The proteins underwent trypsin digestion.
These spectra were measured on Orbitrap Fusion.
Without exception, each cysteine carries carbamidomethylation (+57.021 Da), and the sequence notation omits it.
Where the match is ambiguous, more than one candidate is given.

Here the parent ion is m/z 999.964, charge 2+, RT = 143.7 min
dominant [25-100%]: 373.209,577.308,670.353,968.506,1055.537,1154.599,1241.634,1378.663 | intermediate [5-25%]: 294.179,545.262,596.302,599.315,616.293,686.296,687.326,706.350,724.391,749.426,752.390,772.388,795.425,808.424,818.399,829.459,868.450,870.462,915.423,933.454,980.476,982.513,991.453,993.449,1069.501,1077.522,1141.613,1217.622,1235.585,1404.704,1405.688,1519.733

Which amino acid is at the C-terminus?
Lysine, i.e. K.

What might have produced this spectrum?
FNM[+15.9949]ADYSVSPALAAGDPEK (prob. 99%)

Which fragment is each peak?
373.209 y3, 545.262 y5, 616.293 y6, 687.326 y7, 968.506 y10, 991.453 p-NH3(2+), 1055.537 y11, 1154.599 y12, 1241.634 y13, 1404.704 y14, 1519.733 y15